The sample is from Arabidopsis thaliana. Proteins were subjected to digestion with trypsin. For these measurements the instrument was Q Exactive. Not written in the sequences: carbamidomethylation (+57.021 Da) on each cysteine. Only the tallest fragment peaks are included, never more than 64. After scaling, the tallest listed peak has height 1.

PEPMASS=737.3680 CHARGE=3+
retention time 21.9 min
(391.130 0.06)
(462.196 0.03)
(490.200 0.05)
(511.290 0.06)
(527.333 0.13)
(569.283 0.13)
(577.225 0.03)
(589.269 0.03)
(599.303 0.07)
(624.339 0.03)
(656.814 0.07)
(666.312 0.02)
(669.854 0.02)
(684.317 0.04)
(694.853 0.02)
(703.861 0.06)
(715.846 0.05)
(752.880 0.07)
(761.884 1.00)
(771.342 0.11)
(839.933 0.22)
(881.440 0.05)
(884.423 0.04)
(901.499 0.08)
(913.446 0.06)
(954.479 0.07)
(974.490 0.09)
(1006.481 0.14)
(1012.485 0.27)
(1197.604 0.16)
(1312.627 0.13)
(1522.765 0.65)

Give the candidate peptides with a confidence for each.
{"VVDAM[+15.9949]GVPIDGKGALSDHEQR": "99%"}

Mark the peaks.
569.283 is y4 | 684.317 is y5 | 771.342 is y6 | 884.423 is y7 | 1012.485 is y9 | 1197.604 is y11 | 599.303 is y11^2+ | 1312.627 is y12 | 656.814 is y12^2+ | 1522.765 is y14 | 761.884 is y14^2+ | 839.933 is y16^2+ | 913.446 is y17^2+ | 1006.481 is y19^2+ | 589.269 is b6 | 954.479 is b19^2+ | 752.880 is y14-18^2+ | 624.339 is b7-64 | 881.440 is b18-17^2+ | 391.130 is int DAM[+15.9949]G | 511.290 is int PIDGK

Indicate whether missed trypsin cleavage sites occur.
Missed cleavage count: 1; located after K12.

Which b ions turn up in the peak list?
b6 and b19.

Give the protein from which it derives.
ATP synthase subunit alpha, mitochondrial (ATPA, P92549), residues 109 to 129 (not unique: other genes encoding it, 6).

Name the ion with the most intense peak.
The identity of the m/z 761.884 peak is y14^2+: the last 14 residues (PIDGKGALSDHEQR), charge 2+.